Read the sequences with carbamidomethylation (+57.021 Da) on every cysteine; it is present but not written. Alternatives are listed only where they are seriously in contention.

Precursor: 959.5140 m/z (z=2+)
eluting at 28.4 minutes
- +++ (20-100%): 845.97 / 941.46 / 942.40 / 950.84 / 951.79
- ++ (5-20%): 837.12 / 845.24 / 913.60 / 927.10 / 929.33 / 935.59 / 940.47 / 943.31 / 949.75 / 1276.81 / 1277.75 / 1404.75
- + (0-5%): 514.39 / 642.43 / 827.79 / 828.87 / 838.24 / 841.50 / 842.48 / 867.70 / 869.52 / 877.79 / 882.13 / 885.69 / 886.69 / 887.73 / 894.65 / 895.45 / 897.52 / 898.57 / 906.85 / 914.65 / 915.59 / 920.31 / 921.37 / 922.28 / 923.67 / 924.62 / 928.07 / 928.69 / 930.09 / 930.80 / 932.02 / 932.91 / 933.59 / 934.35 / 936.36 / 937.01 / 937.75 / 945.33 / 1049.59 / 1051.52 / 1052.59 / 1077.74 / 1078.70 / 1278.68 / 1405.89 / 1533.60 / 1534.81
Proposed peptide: IDREKPQPIPYVYGSR - high
Modified residues: none | Theoretical neutral mass: 1917.0108 Da | Mass error: +1.4 ppm | Bonds covered: 5 of 15 | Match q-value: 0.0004 | Protein: Glucose-6-phosphate 1-dehydrogenase X (G6pdx, Q00612) | Measured neutral mass: 1917.013 Da
Interpreted peaks: 514.39 is b4, 642.43 is b5, 841.50 is y7, 842.48 is y7 isotope, 845.24 is y14²⁺, 867.70 is b7, 950.84 is parent-H2O²⁺, 1051.52 is y9, 1052.59 is y9 isotope, 1077.74 is b9, 1078.70 is b9 isotope, 1276.81 is y11, 1277.75 is y11 isotope, 1404.75 is y12, 1405.89 is y12 isotope

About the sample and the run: Organism of origin: Mus musculus. Serum-free BMDM media (24 h) concentrated with Amicon filters, 10% SDS-PAGE, lane cut into 16 slices, in-gel trypsin digestion; nLC-ESI-MS/MS on LTQ-Orbitrap XL with Easy nLC, C18 Reprosil column, water-acetonitrile gradient. Proteins were digested with trypsin. MS2 resolution: low (0.5 m/z tolerance).